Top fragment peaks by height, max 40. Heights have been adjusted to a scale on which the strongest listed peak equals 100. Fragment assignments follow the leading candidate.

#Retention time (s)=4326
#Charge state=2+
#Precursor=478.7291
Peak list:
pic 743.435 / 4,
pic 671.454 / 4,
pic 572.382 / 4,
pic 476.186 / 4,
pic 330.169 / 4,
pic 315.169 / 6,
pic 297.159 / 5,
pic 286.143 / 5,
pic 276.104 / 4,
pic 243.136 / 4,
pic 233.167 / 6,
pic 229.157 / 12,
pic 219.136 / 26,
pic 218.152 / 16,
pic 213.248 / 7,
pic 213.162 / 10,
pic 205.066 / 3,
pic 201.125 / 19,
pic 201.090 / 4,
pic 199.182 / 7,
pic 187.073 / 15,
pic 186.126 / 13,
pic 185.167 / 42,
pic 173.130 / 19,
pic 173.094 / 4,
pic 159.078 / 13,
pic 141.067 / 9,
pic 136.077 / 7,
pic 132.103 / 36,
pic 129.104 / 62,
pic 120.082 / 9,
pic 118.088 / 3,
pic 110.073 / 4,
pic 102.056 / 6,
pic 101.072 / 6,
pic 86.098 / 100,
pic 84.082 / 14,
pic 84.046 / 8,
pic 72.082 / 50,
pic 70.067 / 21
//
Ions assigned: {"immonium V": 72.08, "immonium E-H2O": 84.05, "immonium L/I": 86.10, "immonium E": 102.06, "y1": 132.10, "immonium Y": 136.08, "a2": 173.09, "b2": 201.09, "y2-H2O": 201.13, "M[Oxidation]G internal": 205.07, "y2": 219.14, "M[Oxidation]GA internal": 276.10, "b5": 476.19}
Peptide: AEM[Oxidation]GAYVSL (probable, 90%)
Modifications: oxidation on M3 | Monoisotopic mass: 955.4321 Da | Mass error: +12.1 ppm | Share of listed intensity explained: 45% | Cleavages seen: 4 of 8 | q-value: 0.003 | Protein's organism: Homo sapiens | Precursor neutral mass: 955.444 Da

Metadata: Sample: Homo sapiens. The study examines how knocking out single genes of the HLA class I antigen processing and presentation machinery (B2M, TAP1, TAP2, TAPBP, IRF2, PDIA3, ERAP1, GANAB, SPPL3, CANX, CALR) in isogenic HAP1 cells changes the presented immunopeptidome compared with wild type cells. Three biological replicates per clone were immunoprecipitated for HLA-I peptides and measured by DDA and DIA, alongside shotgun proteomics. The sample: strain: HAP1; material: cultured cells; extract: HLA class I immunopeptides (W6/32 immunoprecipitation). Take into account that no protease digestion was applied to these peptides. The instrument in this experiment was Q Exactive HF; ions were fragmented by HCD.